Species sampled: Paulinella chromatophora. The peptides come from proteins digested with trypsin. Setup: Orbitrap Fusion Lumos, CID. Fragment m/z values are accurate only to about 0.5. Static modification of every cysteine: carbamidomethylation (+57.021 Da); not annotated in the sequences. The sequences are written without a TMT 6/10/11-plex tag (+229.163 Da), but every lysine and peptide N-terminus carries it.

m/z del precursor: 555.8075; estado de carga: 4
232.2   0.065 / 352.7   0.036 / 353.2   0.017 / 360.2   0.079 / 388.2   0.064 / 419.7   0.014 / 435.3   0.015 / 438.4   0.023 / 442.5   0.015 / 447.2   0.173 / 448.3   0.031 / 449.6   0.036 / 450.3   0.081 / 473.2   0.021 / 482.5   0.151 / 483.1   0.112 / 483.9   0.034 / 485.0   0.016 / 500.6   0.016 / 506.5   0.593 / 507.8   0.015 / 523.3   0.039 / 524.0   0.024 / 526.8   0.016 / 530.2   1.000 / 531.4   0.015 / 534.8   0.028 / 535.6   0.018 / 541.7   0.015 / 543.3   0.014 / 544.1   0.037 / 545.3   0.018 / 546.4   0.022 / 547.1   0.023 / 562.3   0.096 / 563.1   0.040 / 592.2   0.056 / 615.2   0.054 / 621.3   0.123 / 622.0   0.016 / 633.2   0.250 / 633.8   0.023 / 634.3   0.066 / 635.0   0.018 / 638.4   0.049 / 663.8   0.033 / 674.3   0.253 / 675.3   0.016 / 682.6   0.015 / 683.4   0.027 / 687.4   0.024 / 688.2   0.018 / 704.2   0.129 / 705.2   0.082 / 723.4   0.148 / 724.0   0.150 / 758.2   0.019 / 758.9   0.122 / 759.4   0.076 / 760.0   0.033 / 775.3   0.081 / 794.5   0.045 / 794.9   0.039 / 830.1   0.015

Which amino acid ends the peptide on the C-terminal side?
Arginine, R.

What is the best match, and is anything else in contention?
1. M[Oxidation]KTPLTEAVAAADSQGR (0.99)

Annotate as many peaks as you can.
232.2 is y2 | 352.7 is y7++ | 360.2 is y3 | 388.2 is y8++ | 447.2 is y4 | 448.3 is y4 iso1 | 473.2 is y10++ | 523.3 is b5++ | 562.3 is y5 | 615.2 is y6-H2O | 633.2 is y6 | 638.4 is b7++ | 674.3 is b8++ | 704.2 is y7 | 723.4 is b9++ | 758.9 is b10++ | 775.3 is y8 | 794.5 is b11++